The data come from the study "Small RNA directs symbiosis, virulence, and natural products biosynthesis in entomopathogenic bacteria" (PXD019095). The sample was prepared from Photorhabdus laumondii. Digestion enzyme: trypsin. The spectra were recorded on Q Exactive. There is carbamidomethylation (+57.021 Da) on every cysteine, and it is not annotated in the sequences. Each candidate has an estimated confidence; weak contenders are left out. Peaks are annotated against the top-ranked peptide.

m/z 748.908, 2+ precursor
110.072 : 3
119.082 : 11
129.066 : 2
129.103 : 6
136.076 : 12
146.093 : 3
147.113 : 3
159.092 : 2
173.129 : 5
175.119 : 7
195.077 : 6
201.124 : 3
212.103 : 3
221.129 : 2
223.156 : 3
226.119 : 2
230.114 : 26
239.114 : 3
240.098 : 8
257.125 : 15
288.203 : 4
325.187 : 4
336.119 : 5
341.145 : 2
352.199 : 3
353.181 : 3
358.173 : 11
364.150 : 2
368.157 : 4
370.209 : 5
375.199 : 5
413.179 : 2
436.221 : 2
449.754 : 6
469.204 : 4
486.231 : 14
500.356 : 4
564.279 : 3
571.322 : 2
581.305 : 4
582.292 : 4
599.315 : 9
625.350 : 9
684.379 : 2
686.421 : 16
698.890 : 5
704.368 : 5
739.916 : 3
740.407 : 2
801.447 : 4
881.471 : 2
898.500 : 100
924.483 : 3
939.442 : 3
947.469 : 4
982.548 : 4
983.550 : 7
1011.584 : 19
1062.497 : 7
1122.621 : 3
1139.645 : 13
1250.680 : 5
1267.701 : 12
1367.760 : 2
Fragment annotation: y8 = 898.50; b2 = 230.11; y9 = 1011.58; y6 = 686.42; QQ internal = 257.13; b4 = 486.23; y10 = 1139.65; y11 = 1267.70; b3 = 358.17; y11-H2O++ = 625.35; b5 = 599.32; y1 = 175.12; y8++ = 449.75; y11-NH3 = 1250.68; QQL internal = 370.21; b5-H2O = 581.31; b4-NH3 = 469.20; y7 = 801.45; b5-NH3 = 582.29; y2 = 288.20; y4 = 500.36; y10-NH3 = 1122.62; b2-H2O = 212.10; b3-NH3 = 341.15; y8-NH3 = 881.47; a5 = 571.32
Candidates:
  TQQQLPN[+0.9840]GELVLR: 0.99
Elemental formula: C64H109N19O22 | Calculated mass: 1495.7995 Da | Protein: Acyl-CoA thioester hydrolase YciA (yciA, A0A6L9JM09) | Taxon: Photorhabdus laumondii | Measured neutral mass: 1495.801 Da | Order not shown by the fragments: T1-Q2, G8-E9, L10-V11